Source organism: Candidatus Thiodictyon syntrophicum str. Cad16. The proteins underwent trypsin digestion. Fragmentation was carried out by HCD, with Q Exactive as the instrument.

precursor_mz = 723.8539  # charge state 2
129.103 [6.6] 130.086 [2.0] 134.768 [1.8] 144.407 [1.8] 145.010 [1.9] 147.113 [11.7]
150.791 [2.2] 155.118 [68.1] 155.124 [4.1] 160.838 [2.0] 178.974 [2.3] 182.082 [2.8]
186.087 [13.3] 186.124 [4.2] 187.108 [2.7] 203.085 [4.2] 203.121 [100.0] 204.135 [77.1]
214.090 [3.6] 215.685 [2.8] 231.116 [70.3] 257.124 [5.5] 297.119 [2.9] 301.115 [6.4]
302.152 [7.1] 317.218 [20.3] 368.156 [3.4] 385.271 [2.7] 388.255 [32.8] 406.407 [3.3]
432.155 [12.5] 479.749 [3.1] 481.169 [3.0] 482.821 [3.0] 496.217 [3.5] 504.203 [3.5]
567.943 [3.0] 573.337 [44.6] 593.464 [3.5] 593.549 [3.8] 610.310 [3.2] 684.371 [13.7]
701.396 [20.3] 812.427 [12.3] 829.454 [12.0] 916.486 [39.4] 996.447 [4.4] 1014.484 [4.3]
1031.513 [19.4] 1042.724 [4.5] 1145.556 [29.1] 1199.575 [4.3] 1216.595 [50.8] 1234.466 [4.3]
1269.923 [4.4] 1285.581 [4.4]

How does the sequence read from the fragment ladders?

The precursor has m/z 723.8539 and charge 2+, which gives a neutral mass of 1445.693 Da.

y ions: C-terminus first, starting mass water plus a proton (19.018):
y1 147.113: +128.095 = K
y2 204.135: +57.022 = G
y3 317.218: +113.083 = L/I
y4 388.255: +71.037 = A
y6 573.337: +185.082 = tentatively A + N, or G + Q, order unknown
y7 701.396: +128.059 = Q
y8 829.454: +128.058 = Q
y9 916.486: +87.032 = S
y10 1031.513: +115.027 = D
y11 1145.556: +114.043 = N
y12 1216.595: +71.039 = A
From the last y ion to the intact peptide (MH+): 230.11 = tentatively E + T, or M + V, order unknown

With a proton (1.007) as the starting point, the b ladder from the N-terminus reads:
b2 231.116: +230.109 = tentatively E + T, or M + V, order unknown
b3 302.152: +71.036 = A

From these steps alone: [gap 230.109]ANDSQQ[gap 185.082]ALGK. L is written for L/I.

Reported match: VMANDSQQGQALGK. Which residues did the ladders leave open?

Gap 230.109 -> VM (230.109)
Gap 185.082 -> GQ (185.080)
Whole peptide: calculated 1445.693 Da, measured 1445.693.

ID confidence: 0.99
Fragment matches:
mz,ion
129.103,y1-H2O
130.086,y1-NH3
147.113,y1
186.087,AN internal
186.124,y2-H2O
187.108,y2-NH3
203.085,MA internal
203.121,a2
204.135,y2
231.116,b2
257.124,QQ internal
301.115,AND internal
302.152,b3
317.218,y3
388.255,y4
432.155,MAND internal
573.337,y6
684.371,y7-NH3
701.396,y7
812.427,y8-NH3
829.454,y8
916.486,y9
1014.484,y10-NH3
1031.513,y10
1145.556,y11
1199.575,y12-NH3
1216.595,y12